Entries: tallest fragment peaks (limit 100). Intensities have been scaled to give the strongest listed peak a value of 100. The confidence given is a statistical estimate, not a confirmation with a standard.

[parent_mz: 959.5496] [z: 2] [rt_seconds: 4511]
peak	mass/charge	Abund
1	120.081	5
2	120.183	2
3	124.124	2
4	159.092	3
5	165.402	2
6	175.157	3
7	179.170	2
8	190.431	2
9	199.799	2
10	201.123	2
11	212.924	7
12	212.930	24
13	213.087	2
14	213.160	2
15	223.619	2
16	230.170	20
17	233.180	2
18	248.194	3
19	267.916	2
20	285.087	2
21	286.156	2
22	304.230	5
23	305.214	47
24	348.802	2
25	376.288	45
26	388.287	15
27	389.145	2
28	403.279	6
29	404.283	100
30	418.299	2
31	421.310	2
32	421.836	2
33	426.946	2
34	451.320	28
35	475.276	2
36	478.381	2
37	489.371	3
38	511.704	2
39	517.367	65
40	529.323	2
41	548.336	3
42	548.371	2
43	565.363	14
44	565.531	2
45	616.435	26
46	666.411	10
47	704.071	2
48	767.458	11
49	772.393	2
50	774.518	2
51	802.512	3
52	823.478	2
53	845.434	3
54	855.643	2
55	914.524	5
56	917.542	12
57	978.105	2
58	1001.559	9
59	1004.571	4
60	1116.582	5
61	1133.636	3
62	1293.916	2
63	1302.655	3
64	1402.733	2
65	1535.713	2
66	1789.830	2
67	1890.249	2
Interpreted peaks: immonium F (120.081) | immonium W (159.092) | int(IV) (213.160) | int(VW) (286.156) | tag ion (305.214) | a1 (376.288) | int(WDS) (389.145) | b1 (404.283) | y1 (451.320) | a2 (489.371) | b2 (517.367) | y2-17 (548.336) | y2 (565.363) | b3 (616.435) | y3 (666.411) | y4 (767.458) | a4 (774.518) | b4 (802.512) | y5 (914.524) | b5 (917.542) | y6 (1001.559) | b6 (1004.571) | y7 (1116.582) | b7-18 (1133.636) | y8 (1302.655)
Best hit: (+304.21)-VIVWDSFTTNK(+304.21) (prob. 99%)
Theoretical neutral mass: 1917.0857 Da
Mass error: -0.5 ppm
Bond coverage: 10 of 10
From protein: Guanine nucleotide-binding protein subunit beta-5 (Gnb5, P62882)
Neutral mass: 1917.085 Da

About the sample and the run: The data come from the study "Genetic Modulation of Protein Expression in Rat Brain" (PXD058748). Sample from Rattus norvegicus. Sample conditions: material: whole brain. Protease used: trypsin. The instrument in this experiment was Orbitrap Fusion; ions were fragmented by HCD.